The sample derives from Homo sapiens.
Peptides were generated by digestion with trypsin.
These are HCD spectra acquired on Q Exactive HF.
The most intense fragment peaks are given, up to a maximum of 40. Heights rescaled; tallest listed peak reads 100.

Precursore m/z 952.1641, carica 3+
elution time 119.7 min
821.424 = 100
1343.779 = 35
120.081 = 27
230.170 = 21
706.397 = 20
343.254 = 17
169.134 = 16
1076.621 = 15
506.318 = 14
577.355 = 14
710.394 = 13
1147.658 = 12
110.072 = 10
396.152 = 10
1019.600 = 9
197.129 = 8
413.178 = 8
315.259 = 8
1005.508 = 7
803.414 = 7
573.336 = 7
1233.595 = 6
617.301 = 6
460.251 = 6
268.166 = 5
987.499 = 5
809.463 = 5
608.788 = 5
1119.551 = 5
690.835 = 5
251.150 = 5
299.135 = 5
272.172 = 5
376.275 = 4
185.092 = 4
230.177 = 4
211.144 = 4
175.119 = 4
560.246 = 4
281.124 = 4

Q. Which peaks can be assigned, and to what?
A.
175.119,y(1) +R
272.172,y(2) +P
460.251,y(4) +ST
573.336,y(5) +L
710.394,y(6) +H
809.463,y(7) +V
1019.600,y(9) +PL
1076.621,y(10) +G
1147.658,y(11) +A
1343.779,y(13) +PV
343.254,b(1) +[TMT6plex]-I
506.318,b(2) +Y
577.355,b(3) +A
706.397,b(4) +E
821.424,b(5) +D
1005.508,b(7) +PS
1119.551,b(8) +N
1233.595,b(9) +N
803.414,b(5)-H2O
987.499,b(7)-H2O
315.259,a(1)
169.134,internal PV-CO
185.092,internal PS
197.129,internal PV
211.144,internal PL
251.150,internal HL
268.166,internal PVA
281.124,internal PSN-H2O
299.135,internal PSN
413.178,internal PSNN
560.246,internal PSNNF
110.072,imm(H)
120.081,imm(F)
230.170,cleaved tag

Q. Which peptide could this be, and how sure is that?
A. [TMT6plex]-IYAEDPSNNFMPVAGPLVHLSTPR, probability 99%

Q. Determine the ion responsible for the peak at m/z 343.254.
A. Peak m/z 343.254 -> b(1): the first residue (I), charge 1+.

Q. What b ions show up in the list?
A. b1, b2, b3, b4, b5, b7, b8 and b9.